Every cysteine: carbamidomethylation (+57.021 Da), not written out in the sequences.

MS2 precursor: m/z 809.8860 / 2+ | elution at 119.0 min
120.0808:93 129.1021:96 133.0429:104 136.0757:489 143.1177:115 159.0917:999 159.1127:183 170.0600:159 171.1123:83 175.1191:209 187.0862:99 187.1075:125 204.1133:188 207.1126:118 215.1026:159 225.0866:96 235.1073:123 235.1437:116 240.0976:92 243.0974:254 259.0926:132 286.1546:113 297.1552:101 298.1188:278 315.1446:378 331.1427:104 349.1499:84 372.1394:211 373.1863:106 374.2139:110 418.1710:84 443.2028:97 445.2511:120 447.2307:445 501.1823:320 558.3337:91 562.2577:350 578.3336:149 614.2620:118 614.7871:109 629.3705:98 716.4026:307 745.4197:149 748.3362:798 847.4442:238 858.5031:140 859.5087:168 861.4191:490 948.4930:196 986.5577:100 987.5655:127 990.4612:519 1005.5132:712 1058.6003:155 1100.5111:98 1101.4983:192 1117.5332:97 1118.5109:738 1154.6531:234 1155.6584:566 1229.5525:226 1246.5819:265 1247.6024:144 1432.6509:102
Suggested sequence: SVWQQEIWDSNAR
Confidence in the match: 0.99
Modified residues: none | Formula: C71H103N21O23 | Explained intensity: 46% | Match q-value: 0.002 | Observed mass: 1617.757 Da | Specificity: one end was not made by the enzyme | Stretches of unproven order: S1-V2, S10-A12
Fragment annotation:
159.0917: immonium W
159.1127: a2
175.1191: y1
187.1075: b2
286.1546: internal VW
315.1446: internal WQ
373.1863: b3
443.2028: internal WQQ
447.2307: y4
562.2577: y5
614.7871: y10-18^2
748.3362: y6
861.4191: y7
990.4612: y8
1100.5111: y9-18
1101.4983: y9-17
1118.5109: y9
1229.5525: y10-17
1246.5819: y10
1432.6509: y11

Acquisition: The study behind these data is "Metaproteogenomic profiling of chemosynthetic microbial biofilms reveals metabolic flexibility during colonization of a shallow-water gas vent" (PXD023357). The peptides result from digestion with trypsin.